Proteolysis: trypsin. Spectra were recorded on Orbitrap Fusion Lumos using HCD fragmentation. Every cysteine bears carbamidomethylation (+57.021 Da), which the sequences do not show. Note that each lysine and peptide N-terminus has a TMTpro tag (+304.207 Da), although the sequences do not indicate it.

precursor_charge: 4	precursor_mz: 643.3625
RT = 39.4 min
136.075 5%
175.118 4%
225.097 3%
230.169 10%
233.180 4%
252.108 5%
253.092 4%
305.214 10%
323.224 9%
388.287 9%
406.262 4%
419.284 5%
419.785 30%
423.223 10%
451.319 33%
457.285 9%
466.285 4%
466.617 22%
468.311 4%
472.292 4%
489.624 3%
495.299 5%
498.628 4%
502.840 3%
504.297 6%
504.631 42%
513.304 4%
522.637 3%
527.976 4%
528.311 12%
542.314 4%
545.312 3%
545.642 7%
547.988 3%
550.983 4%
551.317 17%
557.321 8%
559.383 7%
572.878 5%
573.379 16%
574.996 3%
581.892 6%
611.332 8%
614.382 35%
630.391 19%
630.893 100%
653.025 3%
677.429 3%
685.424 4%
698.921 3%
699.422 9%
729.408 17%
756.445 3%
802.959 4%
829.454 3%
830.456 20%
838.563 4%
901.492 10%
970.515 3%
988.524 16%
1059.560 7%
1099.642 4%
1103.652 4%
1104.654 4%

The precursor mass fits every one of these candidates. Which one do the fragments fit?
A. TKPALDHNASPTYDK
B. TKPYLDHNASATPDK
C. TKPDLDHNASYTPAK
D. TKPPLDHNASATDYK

Answer: D
Matched b and y ions by option: 7 for A, 5 for B, 5 for C and 20 for D.

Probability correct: 99%
Fragment ions: 630.893 -> b6^2+ | 504.631 -> b8^3+ | 614.382 -> y2 | 451.319 -> y1 | 419.785 -> b2^2+ | 466.617 -> b7^3+ | 830.456 -> y4 | 729.408 -> y3 | 573.379 -> b5^2+ | 988.524 -> y6 | 528.311 -> b9^3+ | 423.223 -> internal-PPLD | 901.492 -> y5 | 305.214 -> whole tag | 699.422 -> b7^2+ | 557.321 -> b10^3+ | 1059.560 -> y7 | 252.108 -> internal-HN | 136.075 -> Imm-Y | 468.311 -> b3^2+ | 406.262 -> b1 | 253.092 -> internal-DH | 838.563 -> b2 | 756.445 -> b8^2+ | 653.025 -> b13^3+ | 225.097 -> internal-DH-CO | 970.515 -> y6-H2O